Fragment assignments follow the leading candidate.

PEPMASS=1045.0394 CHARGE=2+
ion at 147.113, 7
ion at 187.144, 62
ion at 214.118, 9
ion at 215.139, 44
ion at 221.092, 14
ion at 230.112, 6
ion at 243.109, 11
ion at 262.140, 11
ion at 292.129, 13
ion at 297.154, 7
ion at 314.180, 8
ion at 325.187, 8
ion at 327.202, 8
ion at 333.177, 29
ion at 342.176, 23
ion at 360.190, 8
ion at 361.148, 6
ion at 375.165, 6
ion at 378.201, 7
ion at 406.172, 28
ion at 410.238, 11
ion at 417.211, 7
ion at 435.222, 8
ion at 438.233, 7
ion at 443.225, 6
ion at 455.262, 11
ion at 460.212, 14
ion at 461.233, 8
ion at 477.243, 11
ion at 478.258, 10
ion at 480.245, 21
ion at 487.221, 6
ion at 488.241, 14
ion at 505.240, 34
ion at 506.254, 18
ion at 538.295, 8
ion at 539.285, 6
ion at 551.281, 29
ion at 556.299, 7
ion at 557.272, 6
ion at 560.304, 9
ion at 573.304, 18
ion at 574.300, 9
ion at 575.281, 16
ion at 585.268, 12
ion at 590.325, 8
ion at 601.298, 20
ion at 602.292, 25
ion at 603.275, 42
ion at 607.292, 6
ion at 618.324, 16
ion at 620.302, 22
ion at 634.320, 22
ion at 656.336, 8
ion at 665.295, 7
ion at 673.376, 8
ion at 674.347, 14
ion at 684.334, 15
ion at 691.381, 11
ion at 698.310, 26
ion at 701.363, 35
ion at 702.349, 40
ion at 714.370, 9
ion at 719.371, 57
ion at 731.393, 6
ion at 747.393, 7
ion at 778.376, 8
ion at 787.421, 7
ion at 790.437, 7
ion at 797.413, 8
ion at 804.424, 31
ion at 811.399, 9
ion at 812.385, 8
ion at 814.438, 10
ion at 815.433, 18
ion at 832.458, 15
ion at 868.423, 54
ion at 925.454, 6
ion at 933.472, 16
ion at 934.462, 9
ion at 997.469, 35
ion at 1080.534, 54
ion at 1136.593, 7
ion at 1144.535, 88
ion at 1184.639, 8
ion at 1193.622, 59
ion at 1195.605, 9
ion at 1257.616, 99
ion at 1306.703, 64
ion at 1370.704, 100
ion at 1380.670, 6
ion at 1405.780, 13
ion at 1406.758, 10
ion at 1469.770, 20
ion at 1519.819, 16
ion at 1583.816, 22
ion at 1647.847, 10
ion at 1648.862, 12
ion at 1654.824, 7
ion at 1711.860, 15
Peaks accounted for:
m/z 147.113: y1
m/z 187.144: a2
m/z 214.118: int(NV)
m/z 215.139: b2
m/z 221.092: int(YG)
m/z 243.109: int(GAN)
m/z 262.140: y2
m/z 292.129: int(YGA)
m/z 327.202: int(NVI)
m/z 333.177: y3
m/z 342.176: int(GANV)
m/z 360.190: b3-H2O
m/z 378.201: b3
m/z 406.172: int(YGAN)
m/z 417.211: b4-H2O
m/z 435.222: b4
m/z 480.245: y4
m/z 506.254: b5
m/z 551.281: y5
m/z 602.292: b6-H2O
m/z 603.275: b6-NH3
m/z 620.302: b6
m/z 634.320: y6-CH4SO
m/z 691.381: a7
m/z 698.310: y6
m/z 701.363: b7-H2O
m/z 702.349: b7-NH3
m/z 719.371: b7
m/z 804.424: y8-CH4SO
m/z 811.399: y7
m/z 814.438: b8-H2O
m/z 815.433: b8-NH3
m/z 832.458: b8
m/z 868.423: y8
m/z 933.472: y9-CH4SO
m/z 997.469: y9
m/z 1080.534: y10-CH4SO
m/z 1144.535: y10
m/z 1193.622: y11-CH4SO
m/z 1257.616: y11
m/z 1306.703: y12-CH4SO
m/z 1370.704: y12
m/z 1405.780: y13-CH4SO
m/z 1469.770: y13
m/z 1519.819: y14-CH4SO
m/z 1583.816: y14
m/z 1711.860: y16
Ranked matches: {"TLYGANVIIFEGIM[+15.9949]AFADK": "99%"}
Modified residues: oxidation on M14
Molecular formula: C97H149N21O28S
Calculated mass: 2088.0602 Da
Precursor error: +2.0 ppm
Matched intensity: 73%
Cleavages seen: 17 of 18
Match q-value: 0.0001
Protein: Uridine-cytidine kinase-like 1 (Uckl1, Q91YL3)
Protein positions: 196-214

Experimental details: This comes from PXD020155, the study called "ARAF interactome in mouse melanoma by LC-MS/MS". Biological source: Mus musculus. Sample conditions: strain: NRAS-mutated mouse melanoma cells; material: cultured melanoma cells; medium: HAM F-12 with 10% fetal bovine serum; extract: anti-ARAF immunoprecipitation, on-bead tryptic digest. Proteins were subjected to digestion with trypsin. Recorded with HCD fragmentation (instrument: Q Exactive HF-X).